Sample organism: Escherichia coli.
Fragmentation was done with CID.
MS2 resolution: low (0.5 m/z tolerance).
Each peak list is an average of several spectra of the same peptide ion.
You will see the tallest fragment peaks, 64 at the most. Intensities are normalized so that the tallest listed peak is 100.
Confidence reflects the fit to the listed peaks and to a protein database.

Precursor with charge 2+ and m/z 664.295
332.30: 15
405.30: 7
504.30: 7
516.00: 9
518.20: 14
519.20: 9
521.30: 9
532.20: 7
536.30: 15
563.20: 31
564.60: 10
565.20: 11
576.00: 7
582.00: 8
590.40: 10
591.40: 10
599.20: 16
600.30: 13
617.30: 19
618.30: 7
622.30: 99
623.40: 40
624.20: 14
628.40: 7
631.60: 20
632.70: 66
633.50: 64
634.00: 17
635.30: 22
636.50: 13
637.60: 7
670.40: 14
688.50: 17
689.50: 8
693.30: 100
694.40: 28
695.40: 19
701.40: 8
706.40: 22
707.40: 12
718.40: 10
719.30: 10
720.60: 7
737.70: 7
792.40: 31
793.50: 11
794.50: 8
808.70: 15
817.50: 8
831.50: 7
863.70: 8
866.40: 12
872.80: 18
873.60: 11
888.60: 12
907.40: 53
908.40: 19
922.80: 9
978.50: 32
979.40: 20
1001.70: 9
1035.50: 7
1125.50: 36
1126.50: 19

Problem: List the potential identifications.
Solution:
* TTFADVAGCDEAK (99%)

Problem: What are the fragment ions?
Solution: 565.20 (y5), 622.30 (y6), 693.30 (y7), 792.40 (y8), 907.40 (y9), 978.50 (y10), 1125.50 (y11), 563.20 (y11 2+), 536.30 (b5), 635.30 (b6), 706.40 (b7), 866.40 (b9), 332.30 (b3-H2O), 518.20 (b5-H2O), 617.30 (b6-H2O), 618.30 (b6-H2O isotope), 623.40 (y6 isotope), 694.40 (y7 isotope), 707.40 (b7 isotope), 793.50 (y8 isotope), 908.40 (y9 isotope), 979.40 (y10 isotope), 1126.50 (y11 isotope)

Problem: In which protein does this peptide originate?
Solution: ATP-dependent zinc metalloprotease FtsH (ftsH, P0AAI3), residues 149 to 161.

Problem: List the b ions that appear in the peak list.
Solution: b5, b6, b7 and b9.

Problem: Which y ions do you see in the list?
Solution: y5, y6, y7, y8, y9, y10 and y11.